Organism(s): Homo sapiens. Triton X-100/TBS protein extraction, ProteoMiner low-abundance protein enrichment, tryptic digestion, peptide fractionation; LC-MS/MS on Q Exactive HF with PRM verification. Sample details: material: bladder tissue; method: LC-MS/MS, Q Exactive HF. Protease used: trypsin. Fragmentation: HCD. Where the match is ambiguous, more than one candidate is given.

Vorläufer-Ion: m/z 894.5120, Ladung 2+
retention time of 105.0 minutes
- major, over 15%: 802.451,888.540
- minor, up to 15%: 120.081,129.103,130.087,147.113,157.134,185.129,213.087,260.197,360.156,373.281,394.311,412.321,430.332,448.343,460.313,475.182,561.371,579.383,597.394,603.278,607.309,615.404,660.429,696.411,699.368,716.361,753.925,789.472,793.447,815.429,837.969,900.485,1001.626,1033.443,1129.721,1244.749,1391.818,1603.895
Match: LAPDFDKIVESLSLLK (secure, 99%)
Precursor mass error: +0.8 ppm
Matched intensity: 85%
From protein: Dynamin-like GTPase OPA1, mitochondrial (OPA1, O60313)
Protein's organism: Homo sapiens
Neutral mass: 1787.009 Da
Order not fixed by the main ion series: S11-L12
Peak identities:
- y1, 147.113
- y2, 260.197
- y3, 373.281
- y4, 460.313
- y6, 660.429
- y7, 789.472
- y8, 888.540
- y9, 1001.626
- y10, 1129.721
- y11, 1244.749
- y12, 1391.818
- y12^2+, 696.411
- y13^2+, 753.925
- y14, 1603.895
- y14^2+, 802.451
- y15^2+, 837.969
- b2, 185.129
- b8, 900.485
- y1-H2O, 129.103
- y1-NH3, 130.087
- y14-H2O^2+, 793.447
- b13-H2O^2+, 699.368
- a2, 157.134
- internal-PD, 213.087
- internal-PDF, 360.156
- internal-PDFD, 475.182
- internal-PDFDK, 603.278
- internal-PDFDKI, 716.361
- F immonium, 120.081